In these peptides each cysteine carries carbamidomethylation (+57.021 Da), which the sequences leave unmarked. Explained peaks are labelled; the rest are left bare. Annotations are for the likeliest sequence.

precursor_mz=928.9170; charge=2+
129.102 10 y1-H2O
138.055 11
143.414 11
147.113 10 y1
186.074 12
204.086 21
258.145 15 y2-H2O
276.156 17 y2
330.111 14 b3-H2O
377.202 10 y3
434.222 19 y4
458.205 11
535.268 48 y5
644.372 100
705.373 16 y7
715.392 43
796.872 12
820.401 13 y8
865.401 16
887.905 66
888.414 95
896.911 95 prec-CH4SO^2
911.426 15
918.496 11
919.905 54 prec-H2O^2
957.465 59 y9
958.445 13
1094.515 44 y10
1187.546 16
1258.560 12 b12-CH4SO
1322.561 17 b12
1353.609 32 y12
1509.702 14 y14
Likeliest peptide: EAM[+15.9949]GVMQHHDAVTGTEK (high, 99%)
Modified residues: oxidation on M3
Molecular formula: C75H121N23O28S2
Monoisotopic mass: 1855.8193 Da
Explained intensity: 52%
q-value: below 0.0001
Residues the ladder does not order: E1-M3, G4-V5, M6-Q7, A11-V12

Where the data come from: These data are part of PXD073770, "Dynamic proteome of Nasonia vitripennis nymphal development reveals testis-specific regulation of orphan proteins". organism=Nasonia vitripennis. The protease used was trypsin. Which instrument? Q Exactive HF.